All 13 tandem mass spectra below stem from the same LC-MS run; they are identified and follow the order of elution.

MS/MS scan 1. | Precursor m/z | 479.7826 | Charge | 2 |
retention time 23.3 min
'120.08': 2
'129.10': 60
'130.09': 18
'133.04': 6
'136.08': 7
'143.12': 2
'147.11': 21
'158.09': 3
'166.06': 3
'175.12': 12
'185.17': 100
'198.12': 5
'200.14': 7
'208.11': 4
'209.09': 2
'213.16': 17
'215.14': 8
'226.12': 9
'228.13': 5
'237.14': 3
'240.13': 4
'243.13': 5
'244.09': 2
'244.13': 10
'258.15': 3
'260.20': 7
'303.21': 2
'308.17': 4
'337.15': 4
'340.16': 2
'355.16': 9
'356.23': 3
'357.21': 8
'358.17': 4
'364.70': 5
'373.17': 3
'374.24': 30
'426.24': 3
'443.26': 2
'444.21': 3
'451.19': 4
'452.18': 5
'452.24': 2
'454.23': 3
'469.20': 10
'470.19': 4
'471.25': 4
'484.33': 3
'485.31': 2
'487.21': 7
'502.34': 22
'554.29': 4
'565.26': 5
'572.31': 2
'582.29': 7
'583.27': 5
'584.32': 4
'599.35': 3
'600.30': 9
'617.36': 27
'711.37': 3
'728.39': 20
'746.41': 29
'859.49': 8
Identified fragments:
147.11	y_1
260.20	y_2
374.24	y_3
502.34	y_4
617.36	y_5
746.41	y_6
859.49	y_7
213.16	b_2
129.10	y_1-H2O
130.09	y_1-NH3
356.23	y_3-H2O
357.21	y_3-NH3
484.33	y_4-H2O
485.31	y_4-NH3
599.35	y_5-H2O
728.39	y_6-H2O
364.70	y_6-H2O++
185.17	a_2
200.14	internal NL-CO
215.14	internal IE-CO
228.13	internal NL
243.13	internal IE
244.13	internal DK
355.16	internal EDK-H2O
358.17	internal DKN
373.17	internal EDK
471.25	internal DKNL
487.21	internal EDKN
What it could be: {"VIEDKNLK": "99%"}
Modifications: none | Theoretical neutral mass: 957.5495 Da | Bond coverage: 7 of 7 | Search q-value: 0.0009

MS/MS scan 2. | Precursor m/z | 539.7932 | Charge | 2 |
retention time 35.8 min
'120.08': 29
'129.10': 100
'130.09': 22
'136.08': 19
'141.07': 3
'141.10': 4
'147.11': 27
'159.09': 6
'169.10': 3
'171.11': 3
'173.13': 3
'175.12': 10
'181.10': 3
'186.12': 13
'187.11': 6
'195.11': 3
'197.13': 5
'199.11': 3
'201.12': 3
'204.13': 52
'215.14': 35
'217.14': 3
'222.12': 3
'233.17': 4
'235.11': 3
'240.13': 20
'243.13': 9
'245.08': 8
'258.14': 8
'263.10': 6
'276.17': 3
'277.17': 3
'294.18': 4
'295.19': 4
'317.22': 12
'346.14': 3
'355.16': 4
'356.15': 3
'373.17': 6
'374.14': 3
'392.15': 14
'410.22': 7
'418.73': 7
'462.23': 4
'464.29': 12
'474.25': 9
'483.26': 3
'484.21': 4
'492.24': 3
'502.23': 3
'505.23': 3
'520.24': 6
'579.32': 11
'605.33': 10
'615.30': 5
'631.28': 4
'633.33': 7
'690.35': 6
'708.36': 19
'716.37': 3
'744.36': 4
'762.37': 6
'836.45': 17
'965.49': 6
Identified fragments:
147.11	y_1
204.13	y_2
317.22	y_3
464.29	y_4
579.32	y_5
708.36	y_6
836.45	y_7
418.73	y_7++
965.49	y_8
243.13	b_2
615.30	b_5
762.37	b_6
129.10	y_1-H2O
130.09	y_1-NH3
186.12	y_2-H2O
187.11	y_2-NH3
690.35	y_6-H2O
410.22	y_7-NH3++
474.25	y_8-H2O++
744.36	b_6-H2O
373.17	b_6-NH3++
215.14	a_2
171.11	internal IG
235.11	internal DF-CO
240.13	internal EK-H2O
245.08	internal ED
258.14	internal EK
263.10	internal DF
374.14	internal EDF-H2O
392.15	internal EDF
505.23	internal EDFI
520.24	internal KEDF
120.08	immonium F
What it could be: {"LEKEDFIGK": "99%"}
Modifications: none | Theoretical neutral mass: 1077.5706 Da | Bond coverage: 8 of 8 | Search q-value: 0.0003

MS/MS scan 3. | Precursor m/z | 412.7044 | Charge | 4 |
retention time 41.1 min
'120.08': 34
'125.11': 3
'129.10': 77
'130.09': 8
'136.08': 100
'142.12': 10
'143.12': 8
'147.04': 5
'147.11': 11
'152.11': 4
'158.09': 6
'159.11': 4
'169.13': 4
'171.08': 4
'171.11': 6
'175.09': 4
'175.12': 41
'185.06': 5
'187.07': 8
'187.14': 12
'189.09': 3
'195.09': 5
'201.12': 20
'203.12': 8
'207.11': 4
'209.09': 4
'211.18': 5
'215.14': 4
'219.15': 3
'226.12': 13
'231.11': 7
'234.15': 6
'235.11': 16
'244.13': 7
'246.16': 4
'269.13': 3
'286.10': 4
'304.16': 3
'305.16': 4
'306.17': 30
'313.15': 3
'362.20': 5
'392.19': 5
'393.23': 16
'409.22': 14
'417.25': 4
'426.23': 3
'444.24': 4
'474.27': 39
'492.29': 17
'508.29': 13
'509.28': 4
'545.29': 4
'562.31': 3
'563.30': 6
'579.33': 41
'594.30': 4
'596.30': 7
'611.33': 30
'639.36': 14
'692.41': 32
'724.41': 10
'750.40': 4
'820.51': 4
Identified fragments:
175.12	y_1
304.16	y_2
417.25	y_3
474.27	y_4
611.33	y_5
306.17	y_5++
724.41	y_6
158.09	y_1-NH3
594.30	y_5-NH3
136.08	immonium Y
What it could be: {"YDDKESSVIHGIER": "90%"}
Modifications: none | Theoretical neutral mass: 1646.7900 Da | Bond coverage: 6 of 13 | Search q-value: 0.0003

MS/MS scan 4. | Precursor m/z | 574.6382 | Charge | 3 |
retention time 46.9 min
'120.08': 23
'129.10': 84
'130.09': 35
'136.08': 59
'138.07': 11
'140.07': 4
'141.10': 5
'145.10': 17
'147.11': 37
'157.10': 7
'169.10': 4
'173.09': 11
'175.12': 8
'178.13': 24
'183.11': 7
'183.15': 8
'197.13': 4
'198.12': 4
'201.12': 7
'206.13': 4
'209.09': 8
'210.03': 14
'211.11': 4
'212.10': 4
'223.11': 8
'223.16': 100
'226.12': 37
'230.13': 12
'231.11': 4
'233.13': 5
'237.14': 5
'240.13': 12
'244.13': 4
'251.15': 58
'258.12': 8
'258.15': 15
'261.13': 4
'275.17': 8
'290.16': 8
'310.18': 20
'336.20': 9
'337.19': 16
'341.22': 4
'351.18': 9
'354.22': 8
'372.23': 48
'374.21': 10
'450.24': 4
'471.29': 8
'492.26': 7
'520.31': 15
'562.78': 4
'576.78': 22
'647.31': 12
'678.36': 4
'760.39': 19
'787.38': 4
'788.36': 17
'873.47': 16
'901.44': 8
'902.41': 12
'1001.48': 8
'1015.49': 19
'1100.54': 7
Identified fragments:
147.11	y_1
275.17	y_2
372.23	y_3
471.29	y_4
354.22	y_6++
251.15	b_2
788.36	b_7
901.44	b_8
1015.49	b_9
576.78	b_10++
129.10	y_1-H2O
130.09	y_1-NH3
258.15	y_2-NH3
492.26	b_5-H2O
223.16	a_2
145.10	internal TA-CO
173.09	internal TA
197.13	internal VP
198.12	internal PQ-CO
226.12	internal PQ
237.14	internal HV
336.20	internal HVV
351.18	internal NHV
450.24	internal NHVV
136.08	immonium Y
What it could be: {"HITASYDLNHVVPQK": "99%"}
Modifications: none | Theoretical neutral mass: 1720.8897 Da | Bond coverage: 9 of 14 | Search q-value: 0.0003

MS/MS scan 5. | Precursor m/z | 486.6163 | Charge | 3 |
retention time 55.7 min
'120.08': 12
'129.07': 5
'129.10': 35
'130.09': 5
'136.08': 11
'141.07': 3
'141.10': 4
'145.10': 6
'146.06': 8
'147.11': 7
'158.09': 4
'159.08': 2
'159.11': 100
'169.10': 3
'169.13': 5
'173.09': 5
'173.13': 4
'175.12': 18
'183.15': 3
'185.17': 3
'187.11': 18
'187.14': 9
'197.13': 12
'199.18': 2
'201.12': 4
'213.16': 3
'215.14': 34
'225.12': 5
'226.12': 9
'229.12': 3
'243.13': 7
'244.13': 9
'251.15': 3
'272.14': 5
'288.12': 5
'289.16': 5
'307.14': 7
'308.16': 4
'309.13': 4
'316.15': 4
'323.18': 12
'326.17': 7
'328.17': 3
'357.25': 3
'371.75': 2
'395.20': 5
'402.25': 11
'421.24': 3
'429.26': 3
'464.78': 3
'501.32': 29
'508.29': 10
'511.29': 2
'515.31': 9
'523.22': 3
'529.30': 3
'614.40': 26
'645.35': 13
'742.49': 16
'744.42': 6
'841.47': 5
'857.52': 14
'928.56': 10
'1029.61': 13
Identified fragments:
175.12	y_1
289.16	y_2
402.25	y_3
501.32	y_4
614.40	y_5
742.49	y_6
371.75	y_6++
857.52	y_7
429.26	y_7++
928.56	y_8
464.78	y_8++
1029.61	y_9
515.31	y_9++
187.11	b_2
316.15	b_3
158.09	y_1-NH3
272.14	y_2-NH3
169.10	b_2-H2O
159.11	a_2
145.10	internal TA-CO
173.09	internal TA
185.17	internal IV-CO
187.14	internal IT-CO
197.13	internal IT-H2O
201.12	internal VE-CO
213.16	internal IV
215.14	internal IT
225.12	internal EI-H2O
229.12	internal VE
243.13	internal EI
244.13	internal DK
288.12	internal TAD
What it could be: {"SVEITADKIVINR": "99%"}
Modifications: none | Theoretical neutral mass: 1456.8249 Da | Bond coverage: 11 of 12 | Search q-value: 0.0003

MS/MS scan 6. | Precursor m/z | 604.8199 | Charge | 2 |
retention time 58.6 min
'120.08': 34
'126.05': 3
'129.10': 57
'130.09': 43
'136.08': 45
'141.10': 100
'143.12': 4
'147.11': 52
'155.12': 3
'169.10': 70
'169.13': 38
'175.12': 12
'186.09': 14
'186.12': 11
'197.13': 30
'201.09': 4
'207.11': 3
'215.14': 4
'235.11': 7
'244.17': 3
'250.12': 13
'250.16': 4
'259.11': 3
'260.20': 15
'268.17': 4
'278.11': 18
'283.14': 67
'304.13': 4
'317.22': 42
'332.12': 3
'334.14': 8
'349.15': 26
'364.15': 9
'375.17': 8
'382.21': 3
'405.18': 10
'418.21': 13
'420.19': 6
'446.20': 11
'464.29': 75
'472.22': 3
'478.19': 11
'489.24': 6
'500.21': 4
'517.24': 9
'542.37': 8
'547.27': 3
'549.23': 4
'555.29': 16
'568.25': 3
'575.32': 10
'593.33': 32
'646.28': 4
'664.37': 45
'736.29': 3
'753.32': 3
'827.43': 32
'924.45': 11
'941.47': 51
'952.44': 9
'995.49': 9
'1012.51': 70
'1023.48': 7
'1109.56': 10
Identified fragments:
147.11	y_1
260.20	y_2
317.22	y_3
464.29	y_4
593.33	y_5
664.37	y_6
827.43	y_7
941.47	y_8
1012.51	y_9
1109.56	y_10
555.29	y_10++
197.13	b_2
268.17	b_3
382.21	b_4
129.10	y_1-H2O
130.09	y_1-NH3
575.32	y_5-H2O
924.45	y_8-NH3
995.49	y_9-NH3
250.16	b_3-H2O
169.13	a_2
141.10	internal PA-CO
169.10	internal PA
186.09	internal AN
201.09	internal AE
207.11	internal YA-CO
235.11	internal YA
250.12	internal NY-CO
278.11	internal NY
283.14	internal PAN
334.14	internal EFG
349.15	internal ANY
364.15	internal YAE
405.18	internal AEFG
420.19	internal ANYA
446.20	internal PANY
478.19	internal NYAE
517.24	internal PANYA
646.28	internal PANYAE
120.08	immonium F
136.08	immonium Y
What it could be: {"VPANYAEFGLK": "99%"}
Modifications: none | Theoretical neutral mass: 1207.6237 Da | Bond coverage: 10 of 10 | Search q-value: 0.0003

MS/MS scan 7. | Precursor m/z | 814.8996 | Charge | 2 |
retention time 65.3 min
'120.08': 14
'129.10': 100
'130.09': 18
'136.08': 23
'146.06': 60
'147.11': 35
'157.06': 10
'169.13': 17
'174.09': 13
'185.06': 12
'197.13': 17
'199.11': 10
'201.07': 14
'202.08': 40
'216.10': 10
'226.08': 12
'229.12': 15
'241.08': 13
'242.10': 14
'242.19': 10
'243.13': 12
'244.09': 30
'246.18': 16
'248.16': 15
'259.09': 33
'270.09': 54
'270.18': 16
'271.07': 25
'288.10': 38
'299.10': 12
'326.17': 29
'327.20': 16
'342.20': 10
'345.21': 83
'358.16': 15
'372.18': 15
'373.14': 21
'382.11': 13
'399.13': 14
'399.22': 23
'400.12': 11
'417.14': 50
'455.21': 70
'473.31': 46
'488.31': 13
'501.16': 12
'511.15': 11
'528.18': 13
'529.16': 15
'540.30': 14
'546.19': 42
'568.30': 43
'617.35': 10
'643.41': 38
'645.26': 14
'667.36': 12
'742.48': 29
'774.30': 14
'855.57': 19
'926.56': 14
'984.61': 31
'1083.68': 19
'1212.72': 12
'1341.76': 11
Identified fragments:
147.11	y_1
246.18	y_2
488.31	y_4
617.35	y_5
926.56	y_8
202.08	b_2
129.10	y_1-H2O
130.09	y_1-NH3
185.06	b_2-NH3
299.10	b_3-NH3
174.09	a_2
What it could be: {"NSNEEEIPVEEIVK": "90%"}
Modifications: none | Theoretical neutral mass: 1627.7941 Da | Bond coverage: 6 of 13 | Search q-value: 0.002

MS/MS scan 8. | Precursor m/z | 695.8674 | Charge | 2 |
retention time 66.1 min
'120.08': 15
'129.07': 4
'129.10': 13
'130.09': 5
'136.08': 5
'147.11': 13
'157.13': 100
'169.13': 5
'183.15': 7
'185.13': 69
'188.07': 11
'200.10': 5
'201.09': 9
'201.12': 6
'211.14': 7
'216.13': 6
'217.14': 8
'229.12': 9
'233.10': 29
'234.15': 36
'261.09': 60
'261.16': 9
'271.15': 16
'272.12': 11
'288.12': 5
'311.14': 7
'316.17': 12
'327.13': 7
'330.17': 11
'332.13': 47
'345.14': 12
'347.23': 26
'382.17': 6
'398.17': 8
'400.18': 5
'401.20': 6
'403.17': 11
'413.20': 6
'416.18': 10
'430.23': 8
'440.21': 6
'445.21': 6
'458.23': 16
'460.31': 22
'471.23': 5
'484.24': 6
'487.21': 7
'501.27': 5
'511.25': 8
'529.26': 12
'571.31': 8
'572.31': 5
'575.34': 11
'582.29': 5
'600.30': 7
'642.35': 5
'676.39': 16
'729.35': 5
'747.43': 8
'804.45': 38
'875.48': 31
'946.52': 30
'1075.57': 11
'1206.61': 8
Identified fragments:
147.11	y_1
234.15	y_2
347.23	y_3
460.31	y_4
575.34	y_5
676.39	y_6
747.43	y_7
804.45	y_8
875.48	y_9
946.52	y_10
1075.57	y_11
1206.61	y_12
185.13	b_2
316.17	b_3
445.21	b_4
129.10	y_1-H2O
130.09	y_1-NH3
216.13	y_2-H2O
157.13	a_2
129.07	internal AG
200.10	internal AAG
201.09	internal EA
201.12	internal LS
229.12	internal DL
233.10	internal ME-CO
261.09	internal ME
272.12	internal EAA
288.12	internal ATD
330.17	internal TDL
332.13	internal MEA
345.14	internal GATD
401.20	internal ATDL
403.17	internal MEAA
What it could be: {"AIMEAAGATDLLSK": "99%"}
Modifications: none | Theoretical neutral mass: 1389.7174 Da | Bond coverage: 12 of 13 | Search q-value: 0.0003

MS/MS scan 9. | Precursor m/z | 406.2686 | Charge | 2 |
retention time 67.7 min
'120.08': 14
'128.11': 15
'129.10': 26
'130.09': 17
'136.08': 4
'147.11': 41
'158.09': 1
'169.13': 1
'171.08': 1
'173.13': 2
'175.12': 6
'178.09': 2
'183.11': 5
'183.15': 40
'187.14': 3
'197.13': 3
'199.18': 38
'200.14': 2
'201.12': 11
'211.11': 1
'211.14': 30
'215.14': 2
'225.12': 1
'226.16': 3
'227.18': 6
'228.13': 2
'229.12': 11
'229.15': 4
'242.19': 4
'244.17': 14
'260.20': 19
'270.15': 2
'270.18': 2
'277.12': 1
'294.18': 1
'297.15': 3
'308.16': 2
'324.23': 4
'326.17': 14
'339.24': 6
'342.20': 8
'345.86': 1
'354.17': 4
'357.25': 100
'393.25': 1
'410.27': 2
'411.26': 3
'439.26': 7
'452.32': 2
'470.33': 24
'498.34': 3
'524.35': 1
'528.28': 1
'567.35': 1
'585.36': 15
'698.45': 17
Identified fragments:
147.11	y_1
260.20	y_2
357.25	y_3
470.33	y_4
585.36	y_5
698.45	y_6
227.18	b_2
342.20	b_3
129.10	y_1-H2O
130.09	y_1-NH3
242.19	y_2-H2O
339.24	y_3-H2O
452.32	y_4-H2O
567.35	y_5-H2O
199.18	a_2
183.15	internal LP-CO
201.12	internal LD-CO
211.14	internal LP
229.12	internal LD
324.23	internal LPL
326.17	internal DLP
439.26	internal LDLP
What it could be: {"ILDLPLK": "99%"}
Modifications: none | Theoretical neutral mass: 810.5215 Da | Bond coverage: 6 of 6 | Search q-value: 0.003

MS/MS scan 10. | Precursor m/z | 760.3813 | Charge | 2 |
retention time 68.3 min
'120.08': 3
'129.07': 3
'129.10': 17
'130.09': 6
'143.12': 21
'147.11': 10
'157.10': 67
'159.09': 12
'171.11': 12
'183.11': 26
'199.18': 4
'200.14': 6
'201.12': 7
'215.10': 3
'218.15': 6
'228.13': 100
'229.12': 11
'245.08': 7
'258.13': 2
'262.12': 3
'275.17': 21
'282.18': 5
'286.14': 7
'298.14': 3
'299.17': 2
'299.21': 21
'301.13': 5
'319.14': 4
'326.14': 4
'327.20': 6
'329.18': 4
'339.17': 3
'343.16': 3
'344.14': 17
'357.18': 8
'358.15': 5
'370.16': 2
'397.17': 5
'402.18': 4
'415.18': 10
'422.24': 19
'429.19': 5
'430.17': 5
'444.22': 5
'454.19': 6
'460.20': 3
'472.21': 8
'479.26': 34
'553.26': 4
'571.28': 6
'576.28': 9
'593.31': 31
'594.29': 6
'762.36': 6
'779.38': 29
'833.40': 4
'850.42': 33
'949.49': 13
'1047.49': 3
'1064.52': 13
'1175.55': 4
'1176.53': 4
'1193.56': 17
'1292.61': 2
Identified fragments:
147.11	y_1
218.15	y_2
275.17	y_3
422.24	y_4
479.26	y_5
593.31	y_6
779.38	y_7
850.42	y_8
949.49	y_9
1064.52	y_10
1193.56	y_11
157.10	b_2
228.13	b_3
327.20	b_4
571.28	b_6
130.09	y_1-NH3
201.12	y_2-NH3
576.28	y_6-NH3
762.36	y_7-NH3
833.40	y_8-NH3
1047.49	y_10-NH3
1175.55	y_11-H2O
1176.53	y_11-NH3
553.26	b_6-H2O
129.10	a_2
200.14	a_3
299.21	a_4
129.07	internal GA
143.12	internal AV-CO
171.11	internal AV
215.10	internal DV
229.12	internal VE
245.08	internal ED
258.13	internal AW
262.12	internal GFG
286.14	internal DVA
301.13	internal WN
319.14	internal NGF
326.14	internal VED-H2O
344.14	internal VED
357.18	internal GAVE
358.15	internal WNG
415.18	internal AVED
429.19	internal AWNG
120.08	immonium F
159.09	immonium W
What it could be: {"VGAVEDVAWNGFGAK": "99%"}
Modifications: none | Theoretical neutral mass: 1518.7467 Da | Bond coverage: 13 of 14 | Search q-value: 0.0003

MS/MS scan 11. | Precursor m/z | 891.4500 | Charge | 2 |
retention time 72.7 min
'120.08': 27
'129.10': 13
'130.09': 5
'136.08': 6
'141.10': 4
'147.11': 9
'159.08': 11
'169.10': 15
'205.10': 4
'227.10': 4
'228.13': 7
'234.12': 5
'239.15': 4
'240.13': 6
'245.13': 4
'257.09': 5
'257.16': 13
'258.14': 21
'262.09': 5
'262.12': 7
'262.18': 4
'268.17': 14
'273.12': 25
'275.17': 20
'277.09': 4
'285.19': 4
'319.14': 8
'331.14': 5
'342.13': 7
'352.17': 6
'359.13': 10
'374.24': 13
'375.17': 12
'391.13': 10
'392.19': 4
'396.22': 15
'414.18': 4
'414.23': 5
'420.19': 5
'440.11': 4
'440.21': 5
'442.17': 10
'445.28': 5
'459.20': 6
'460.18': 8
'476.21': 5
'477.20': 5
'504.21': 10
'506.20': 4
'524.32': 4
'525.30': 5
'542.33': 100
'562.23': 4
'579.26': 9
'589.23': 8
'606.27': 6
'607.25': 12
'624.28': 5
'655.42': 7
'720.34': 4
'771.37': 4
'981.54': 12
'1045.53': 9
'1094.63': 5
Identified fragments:
147.11	y_1
275.17	y_2
374.24	y_3
445.28	y_4
542.33	y_5
655.42	y_6
1045.53	y_10
159.08	b_2
273.12	b_3
420.19	b_4
624.28	b_6
129.10	y_1-H2O
130.09	y_1-NH3
257.16	y_2-H2O
258.14	y_2-NH3
525.30	y_5-NH3
981.54	y_10-CH4SO
1094.63	y_11-CH4SO
459.20	b_5-H2O
460.18	b_5-NH3
606.27	b_6-H2O
607.25	b_6-NH3
720.34	b_7-NH3
245.13	a_3
392.19	a_4
141.10	internal PA-CO
169.10	internal PA
205.10	internal FG
228.13	internal VQ
234.12	internal NF-CO
262.09	internal GGM(+15.99)
262.12	internal NF
268.17	internal PAV
277.09	internal M(+15.99)E
319.14	internal GNF
352.17	internal FGF
375.17	internal IGGM(+15.99)
391.13	internal GGM(+15.99)E
396.22	internal PAVQ
120.08	immonium F
What it could be: {"TGNFGFIGGM(+15.99)EIPAVQK": "99%"}
Modifications: oxidation on M10 | Theoretical neutral mass: 1780.8818 Da | Bond coverage: 11 of 16 | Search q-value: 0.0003

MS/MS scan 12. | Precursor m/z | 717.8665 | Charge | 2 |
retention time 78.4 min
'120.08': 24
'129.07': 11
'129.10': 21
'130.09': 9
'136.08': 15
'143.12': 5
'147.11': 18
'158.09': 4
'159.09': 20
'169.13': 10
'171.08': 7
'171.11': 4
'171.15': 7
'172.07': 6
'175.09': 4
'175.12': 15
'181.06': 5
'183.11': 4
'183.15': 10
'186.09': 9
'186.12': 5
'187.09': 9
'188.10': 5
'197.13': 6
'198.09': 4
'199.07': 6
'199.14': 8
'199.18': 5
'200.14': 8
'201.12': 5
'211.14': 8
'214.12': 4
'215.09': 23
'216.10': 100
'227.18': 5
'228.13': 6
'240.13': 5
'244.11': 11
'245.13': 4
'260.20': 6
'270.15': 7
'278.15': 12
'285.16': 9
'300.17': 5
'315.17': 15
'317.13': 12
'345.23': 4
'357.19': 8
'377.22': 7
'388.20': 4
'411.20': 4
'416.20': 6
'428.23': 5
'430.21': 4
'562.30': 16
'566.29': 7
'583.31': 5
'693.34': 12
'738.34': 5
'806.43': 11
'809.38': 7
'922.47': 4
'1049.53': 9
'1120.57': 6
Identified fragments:
147.11	y_1
278.15	y_2
377.22	y_3
562.30	y_5
693.34	y_6
806.43	y_7
1049.53	y_9
1120.57	y_10
216.10	b_2
129.10	y_1-H2O
130.09	y_1-NH3
198.09	b_2-H2O
199.07	b_2-NH3
188.10	a_2
129.07	internal AG
143.12	internal VA-CO
158.09	internal GQ-CO
171.11	internal VA
186.09	internal GQ
186.12	internal NV-CO
200.14	internal QV-CO
214.12	internal NV
228.13	internal QV
244.11	internal GW
245.13	internal LM
285.16	internal NVA
317.13	internal MGQ
357.19	internal GWL
416.20	internal MGQV
428.23	internal AGWL
430.21	internal LMGQ
159.09	immonium W
What it could be: {"TNVAGWLMGQVMK": "99%"}
Modifications: none | Theoretical neutral mass: 1433.7159 Da | Bond coverage: 9 of 12 | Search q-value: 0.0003

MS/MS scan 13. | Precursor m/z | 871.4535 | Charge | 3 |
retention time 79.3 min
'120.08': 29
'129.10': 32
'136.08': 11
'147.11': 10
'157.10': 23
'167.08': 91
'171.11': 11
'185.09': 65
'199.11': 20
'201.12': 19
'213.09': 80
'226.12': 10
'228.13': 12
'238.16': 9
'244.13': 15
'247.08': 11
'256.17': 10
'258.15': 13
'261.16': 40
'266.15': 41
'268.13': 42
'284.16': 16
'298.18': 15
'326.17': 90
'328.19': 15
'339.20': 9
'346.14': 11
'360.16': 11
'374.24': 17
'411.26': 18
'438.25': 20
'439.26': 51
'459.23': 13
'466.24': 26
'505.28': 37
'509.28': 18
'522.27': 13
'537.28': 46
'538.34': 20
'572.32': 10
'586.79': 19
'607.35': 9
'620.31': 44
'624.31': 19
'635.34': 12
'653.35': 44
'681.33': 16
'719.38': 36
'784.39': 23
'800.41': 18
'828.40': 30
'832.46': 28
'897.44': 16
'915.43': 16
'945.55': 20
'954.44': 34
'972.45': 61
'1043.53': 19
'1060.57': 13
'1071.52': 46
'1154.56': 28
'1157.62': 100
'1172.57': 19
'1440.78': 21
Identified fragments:
147.11	y_1
261.16	y_2
374.24	y_3
505.28	y_4
620.31	y_5
719.38	y_6
832.46	y_7
945.55	y_8
1060.57	y_9
1157.62	y_10
1440.78	y_13
228.13	b_2
466.24	b_4
537.28	b_5
624.31	b_6
681.33	b_7
828.40	b_8
915.43	b_9
972.45	b_10
1071.52	b_11
1172.57	b_12
586.79	b_12++
129.10	y_1-H2O
244.13	y_2-NH3
954.44	b_10-H2O
1154.56	b_12-H2O
438.25	a_4
509.28	a_5
800.41	a_8
1043.53	a_11
157.10	internal GV
167.08	internal PS-H2O
171.11	internal TP-CO
185.09	internal PS
199.11	internal TP
201.12	internal VT
213.09	internal PD
247.08	internal DM
258.15	internal GVT
266.15	internal PSV-H2O
284.16	internal PSV
298.18	internal VTP
326.17	internal PDI
328.19	internal LVD
346.14	internal VDM
360.16	internal DML
439.26	internal PDIL
459.23	internal LVDM
653.35	internal PDILVD
120.08	immonium F
What it could be: {"LNTHASGFSGVTPSVPDILVDMLNK": "99%"}
Modifications: none | Theoretical neutral mass: 2611.3316 Da | Bond coverage: 20 of 24 | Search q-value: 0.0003

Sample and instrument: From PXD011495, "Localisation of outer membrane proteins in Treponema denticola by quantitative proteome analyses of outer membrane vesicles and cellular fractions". The sample was obtained from Treponema denticola ATCC 35405. Sample conditions: strain: ATCC 35405. The proteins were cleaved with trypsin. Instrument: Q Exactive; fragmentation: HCD.